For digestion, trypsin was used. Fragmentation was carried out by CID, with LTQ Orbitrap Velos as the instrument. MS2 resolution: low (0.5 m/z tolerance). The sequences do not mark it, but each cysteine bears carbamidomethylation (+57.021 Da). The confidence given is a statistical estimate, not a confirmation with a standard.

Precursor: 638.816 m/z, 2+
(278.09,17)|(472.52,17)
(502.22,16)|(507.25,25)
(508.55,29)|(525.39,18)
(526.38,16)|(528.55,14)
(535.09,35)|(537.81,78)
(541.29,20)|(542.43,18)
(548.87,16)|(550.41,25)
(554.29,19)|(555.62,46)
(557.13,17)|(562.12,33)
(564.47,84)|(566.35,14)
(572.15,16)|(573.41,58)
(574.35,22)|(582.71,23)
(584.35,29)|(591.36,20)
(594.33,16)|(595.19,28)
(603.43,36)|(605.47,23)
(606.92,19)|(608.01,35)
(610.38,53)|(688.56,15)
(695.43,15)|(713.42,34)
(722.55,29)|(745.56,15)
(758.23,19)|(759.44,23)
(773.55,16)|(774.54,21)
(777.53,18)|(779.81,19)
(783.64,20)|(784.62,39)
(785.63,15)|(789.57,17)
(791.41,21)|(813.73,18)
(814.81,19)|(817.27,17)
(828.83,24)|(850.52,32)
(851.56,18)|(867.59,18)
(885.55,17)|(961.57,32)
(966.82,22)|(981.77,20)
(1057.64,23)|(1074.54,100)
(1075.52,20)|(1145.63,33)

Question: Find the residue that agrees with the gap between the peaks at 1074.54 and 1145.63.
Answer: The spacing comes out at 71.09. That corresponds to alanine (A), residue mass 71.04.

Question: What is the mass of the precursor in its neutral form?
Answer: A neutral mass of 1275.617 Da follows from (m/z − 1.00728) × 2.

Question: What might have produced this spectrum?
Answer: NYNYGTTFIAL
Confidence: 99%

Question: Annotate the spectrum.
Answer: 1074.54 b9 | 564.47 y5 | 713.42 b6 | 1145.63 b10 | 961.57 b8 | 722.55 y7 | 584.35 a5 | 1057.64 b9-NH3 | 1075.52 b9 13C | 867.59 y8-H2O | 278.09 b2 | 885.55 y8 | 594.33 b5-H2O | 695.43 b6-H2O

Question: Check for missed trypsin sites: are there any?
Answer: No site was missed.